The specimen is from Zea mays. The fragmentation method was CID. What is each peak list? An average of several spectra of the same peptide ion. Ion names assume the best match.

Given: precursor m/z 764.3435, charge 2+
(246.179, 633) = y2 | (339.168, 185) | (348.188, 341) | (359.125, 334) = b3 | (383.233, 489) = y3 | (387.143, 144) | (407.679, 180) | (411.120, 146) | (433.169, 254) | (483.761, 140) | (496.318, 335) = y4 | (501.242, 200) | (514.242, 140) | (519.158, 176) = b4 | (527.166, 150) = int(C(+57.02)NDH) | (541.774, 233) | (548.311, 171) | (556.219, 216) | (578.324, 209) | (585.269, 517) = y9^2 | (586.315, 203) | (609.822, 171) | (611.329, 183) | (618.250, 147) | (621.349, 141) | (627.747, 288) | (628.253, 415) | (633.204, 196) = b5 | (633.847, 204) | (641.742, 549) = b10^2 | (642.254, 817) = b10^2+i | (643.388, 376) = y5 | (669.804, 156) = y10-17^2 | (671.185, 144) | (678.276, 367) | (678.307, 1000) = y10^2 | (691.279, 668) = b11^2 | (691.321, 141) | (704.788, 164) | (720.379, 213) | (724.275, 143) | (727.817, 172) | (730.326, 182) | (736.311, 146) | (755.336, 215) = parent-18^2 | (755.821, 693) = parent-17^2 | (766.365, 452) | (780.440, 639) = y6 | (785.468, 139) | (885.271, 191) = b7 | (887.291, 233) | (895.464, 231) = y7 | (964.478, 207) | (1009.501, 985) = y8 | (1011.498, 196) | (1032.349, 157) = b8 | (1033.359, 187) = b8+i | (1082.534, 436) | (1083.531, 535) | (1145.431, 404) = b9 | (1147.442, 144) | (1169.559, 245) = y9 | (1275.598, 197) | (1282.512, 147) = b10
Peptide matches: {"GDWC(+57.02)NDHFLHVK": "99%"}
PTMs: carbamidomethylation on C4 | Elemental formula: C68H94N20O19S | Calculated mass: 1526.6725 Da | Order taken from the database: G1-D2